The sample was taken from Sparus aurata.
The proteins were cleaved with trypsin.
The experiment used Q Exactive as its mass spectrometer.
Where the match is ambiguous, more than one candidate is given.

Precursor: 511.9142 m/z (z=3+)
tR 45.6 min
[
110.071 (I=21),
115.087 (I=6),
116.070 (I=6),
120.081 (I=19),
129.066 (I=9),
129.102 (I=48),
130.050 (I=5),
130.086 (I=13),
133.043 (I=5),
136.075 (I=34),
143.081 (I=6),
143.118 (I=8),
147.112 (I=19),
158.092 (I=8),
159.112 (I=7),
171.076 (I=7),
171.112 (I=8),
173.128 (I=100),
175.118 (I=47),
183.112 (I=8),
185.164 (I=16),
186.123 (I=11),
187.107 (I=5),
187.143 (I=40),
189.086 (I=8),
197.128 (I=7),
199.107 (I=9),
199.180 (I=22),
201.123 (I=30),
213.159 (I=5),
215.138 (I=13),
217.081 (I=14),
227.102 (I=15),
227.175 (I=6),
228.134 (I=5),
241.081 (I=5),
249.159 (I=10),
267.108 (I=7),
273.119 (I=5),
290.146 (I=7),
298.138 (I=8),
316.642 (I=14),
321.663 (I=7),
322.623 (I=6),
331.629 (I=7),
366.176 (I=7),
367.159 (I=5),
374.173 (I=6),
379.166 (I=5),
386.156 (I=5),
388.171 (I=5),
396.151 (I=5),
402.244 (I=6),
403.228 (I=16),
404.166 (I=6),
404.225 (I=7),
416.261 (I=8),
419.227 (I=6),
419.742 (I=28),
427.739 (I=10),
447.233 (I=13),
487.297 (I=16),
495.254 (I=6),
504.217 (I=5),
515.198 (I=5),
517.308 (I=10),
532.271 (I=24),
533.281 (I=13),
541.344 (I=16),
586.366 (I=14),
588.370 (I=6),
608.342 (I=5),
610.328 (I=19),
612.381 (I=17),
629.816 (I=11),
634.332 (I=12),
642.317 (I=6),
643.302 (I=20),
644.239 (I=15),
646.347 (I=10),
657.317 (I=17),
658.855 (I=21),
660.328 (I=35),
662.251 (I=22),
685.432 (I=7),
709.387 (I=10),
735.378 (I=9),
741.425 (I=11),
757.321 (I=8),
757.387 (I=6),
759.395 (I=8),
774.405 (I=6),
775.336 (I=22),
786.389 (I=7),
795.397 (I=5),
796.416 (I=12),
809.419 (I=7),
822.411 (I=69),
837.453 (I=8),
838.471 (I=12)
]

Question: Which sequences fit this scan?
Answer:
1. EHHEELVQEIDR (secure, 99%)

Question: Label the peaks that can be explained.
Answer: {"110.071": "imm. H", "158.092": "y1-NH3", "175.118": "y1", "267.108": "b2", "273.119": "y2-NH3", "290.146": "y2", "321.663": "y5-H2O++", "322.623": "b5-H2O++", "331.629": "b5++", "379.166": "b6-H2O++", "386.156": "b3-H2O", "388.171": "b6++", "396.151": "int HEE", "403.228": "y3", "404.166": "b3", "427.739": "y7-H2O++", "515.198": "b4-H2O", "532.271": "y4", "642.317": "y5-H2O", "643.302": "y5-NH3", "644.239": "b5-H2O", "660.328": "y5", "662.251": "b5", "757.321": "b6-H2O", "759.395": "y6", "775.336": "b6"}
Looks chimeric with: TLPPGDHQVVAVAAR [z=3] - b2 215.138, y4 416.261, y5 487.297, y6 586.366, y7 685.432